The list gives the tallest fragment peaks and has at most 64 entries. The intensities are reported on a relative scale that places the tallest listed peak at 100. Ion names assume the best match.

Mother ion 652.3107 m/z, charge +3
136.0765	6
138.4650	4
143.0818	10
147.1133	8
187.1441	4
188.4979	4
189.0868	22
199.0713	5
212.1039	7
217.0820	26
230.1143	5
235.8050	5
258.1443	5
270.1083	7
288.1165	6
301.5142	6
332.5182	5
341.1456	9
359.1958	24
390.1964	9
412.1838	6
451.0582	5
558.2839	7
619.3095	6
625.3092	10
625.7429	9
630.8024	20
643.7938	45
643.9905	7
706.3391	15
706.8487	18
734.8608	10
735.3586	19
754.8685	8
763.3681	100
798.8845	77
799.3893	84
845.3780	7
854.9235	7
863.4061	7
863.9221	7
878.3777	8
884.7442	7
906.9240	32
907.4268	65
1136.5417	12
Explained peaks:
mz,ion
136.0765,imm(Y)
143.0818,b2
147.1133,y1
189.0868,internal-SE-CO
199.0713,internal-SE-H2O
212.1039,b3-H2O
217.0820,internal-SE
230.1143,b3
258.1443,y2-H2O
270.1083,internal-ASE-H2O
288.1165,internal-ASE
341.1456,b4-H2O
390.1964,y3
412.1838,b5-H2O
706.3391,y11^2
734.8608,y12^2
754.8685,y13-NH3^2
763.3681,y13^2
798.8845,y14^2
799.3893,y14^2 isotope
845.3780,y6
863.4061,y15^2
906.9240,y16^2
907.4268,y16^2 isotope
Potential peptides:
1) AASEAGGPARLEYYENEK, probability 0.99
Modifications: none
Theoretical neutral mass: 1953.9068 Da
Matched intensity: 69%
Protein match: Insulin receptor substrate 1 (IRS1, P35568)
Organism: Homo sapiens
Measured neutral mass: 1953.910 Da

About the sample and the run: The biological source of the sample is Homo sapiens. Sample details: strain: U2OS; extract: His10-SUMO-2 conjugate purification (denaturing). The protease used was trypsin. Ions fragmented via HCD.